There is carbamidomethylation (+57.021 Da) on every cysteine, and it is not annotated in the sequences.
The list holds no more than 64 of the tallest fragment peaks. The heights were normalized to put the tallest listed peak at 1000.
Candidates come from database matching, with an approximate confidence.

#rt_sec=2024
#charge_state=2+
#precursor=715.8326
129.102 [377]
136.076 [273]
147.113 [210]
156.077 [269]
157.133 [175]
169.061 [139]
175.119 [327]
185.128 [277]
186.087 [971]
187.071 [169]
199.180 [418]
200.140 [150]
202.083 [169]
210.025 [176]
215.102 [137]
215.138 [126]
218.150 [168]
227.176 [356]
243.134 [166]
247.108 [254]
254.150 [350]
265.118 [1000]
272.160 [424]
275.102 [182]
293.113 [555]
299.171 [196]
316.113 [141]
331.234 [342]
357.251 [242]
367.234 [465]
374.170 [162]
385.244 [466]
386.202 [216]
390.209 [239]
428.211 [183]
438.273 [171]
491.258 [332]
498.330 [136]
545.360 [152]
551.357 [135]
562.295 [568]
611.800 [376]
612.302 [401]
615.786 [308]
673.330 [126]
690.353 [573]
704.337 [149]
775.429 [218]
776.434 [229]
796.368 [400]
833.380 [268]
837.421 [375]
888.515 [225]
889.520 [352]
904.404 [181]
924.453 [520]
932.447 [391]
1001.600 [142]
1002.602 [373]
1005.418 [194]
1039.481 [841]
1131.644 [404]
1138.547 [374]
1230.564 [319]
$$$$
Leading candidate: EYVDSFQATSAGR
Probability correct: 0.99
Chemical formula: C61H91N17O23 | Monoisotopic mass: 1429.6474 Da | Intensity explained: 33% | Backbone bonds with an ion: 9 of 12 | Protein match: ATP synthase subunit alpha (atpA, Q0RDB2) | Protein positions: 17-29 | Taxon: Frankia alni | Residues whose order the peaks leave open: E1-Y2, S10-G12
What each peak is: 136.076: Imm-Y, 175.119: y1+, 265.118: a2+, 275.102: b2-H2O+, 293.113: b2+, 374.170: b3-H2O+, 390.209: y4+, 491.258: y5+, 562.295: y6+, 673.330: y7-NH3+, 690.353: y7+, 837.421: y8+, 924.453: y9+, 1039.481: y10+, 1138.547: y11+
Looks chimeric with: ANIELLNETGVKK [z=2] - 147.113: y1+, 186.087: b2+, 299.171: b3+, 428.211: b4+, 775.429: y7+, 888.515: y8+, 1001.600: y9+

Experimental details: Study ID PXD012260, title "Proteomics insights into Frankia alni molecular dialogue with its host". The origin of the sample is Frankia alni ACN14a. Conditions of this sample: strain: ACN14a. Protease: trypsin. Acquisition instrument: Q Exactive.